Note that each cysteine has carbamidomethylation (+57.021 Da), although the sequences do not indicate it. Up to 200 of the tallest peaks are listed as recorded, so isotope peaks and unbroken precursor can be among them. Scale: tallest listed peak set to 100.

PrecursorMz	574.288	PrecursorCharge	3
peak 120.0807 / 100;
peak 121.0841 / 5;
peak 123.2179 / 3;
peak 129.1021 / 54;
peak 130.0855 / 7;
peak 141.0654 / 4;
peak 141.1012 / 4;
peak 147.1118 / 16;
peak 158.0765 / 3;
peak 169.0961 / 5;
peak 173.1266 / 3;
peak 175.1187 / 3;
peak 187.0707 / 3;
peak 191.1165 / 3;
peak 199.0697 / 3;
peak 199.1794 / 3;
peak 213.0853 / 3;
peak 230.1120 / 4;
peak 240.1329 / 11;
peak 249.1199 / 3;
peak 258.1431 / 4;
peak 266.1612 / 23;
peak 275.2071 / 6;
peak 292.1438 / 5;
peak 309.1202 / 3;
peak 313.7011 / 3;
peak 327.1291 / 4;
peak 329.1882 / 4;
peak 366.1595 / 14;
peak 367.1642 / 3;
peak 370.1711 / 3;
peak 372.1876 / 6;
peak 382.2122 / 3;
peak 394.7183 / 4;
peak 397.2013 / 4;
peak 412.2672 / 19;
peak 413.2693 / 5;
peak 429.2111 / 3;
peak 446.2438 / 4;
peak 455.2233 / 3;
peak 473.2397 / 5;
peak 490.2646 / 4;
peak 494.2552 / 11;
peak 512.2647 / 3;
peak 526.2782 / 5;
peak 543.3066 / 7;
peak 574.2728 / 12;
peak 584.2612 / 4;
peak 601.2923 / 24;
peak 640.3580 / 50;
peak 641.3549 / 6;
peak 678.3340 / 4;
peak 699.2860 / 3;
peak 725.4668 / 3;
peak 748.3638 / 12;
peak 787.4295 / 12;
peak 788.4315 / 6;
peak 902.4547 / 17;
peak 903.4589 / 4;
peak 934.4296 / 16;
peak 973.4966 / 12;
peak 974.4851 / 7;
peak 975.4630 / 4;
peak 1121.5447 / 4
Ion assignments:
- imm F, 120.0807
- imm F isotope, 121.0841
- y1-H2O, 129.1021
- y1-NH3, 130.0855
- y1, 147.1118
- int AD, 187.0707
- int TQ, 230.1120
- b2-H2O, 240.1329
- b2, 258.1431
- int HK, 266.1612
- y2, 275.2071
- b5-H2O++, 292.1438
- int PMH, 366.1595
- int PMH isotope, 367.1642
- b3, 372.1876
- int MHK, 397.2013
- y3, 412.2672
- y3 isotope, 413.2693
- b4-H2O, 455.2233
- b4, 473.2397
- int PMHK, 494.2552
- y4-NH3, 526.2782
- y4, 543.3066
- b5-NH3, 584.2612
- b5, 601.2923
- y5, 640.3580
- y5 isotope, 641.3549
- b6, 748.3638
- y6, 787.4295
- y6 isotope, 788.4315
- y7, 902.4547
- y7 isotope, 903.4589
- b8, 934.4296
- y8, 973.4966
- y8 isotope, 974.4851
Sequence: KQ(+0.98)NTQFADFPMHKK - 60%; else KQN(+0.98)TQFADFPMHKK - 40%
Localization is not certain.

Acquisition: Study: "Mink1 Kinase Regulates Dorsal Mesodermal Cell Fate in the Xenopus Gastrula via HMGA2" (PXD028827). Sample from Xenopus tropicalis. Sample conditions: material: whole embryo lysate, soluble fraction; genotype: mink1 crispant; treatment: Cas9 with mink1 sgRNA injection; time: stage 10. The experiment used LTQ Orbitrap Elite as its mass spectrometer.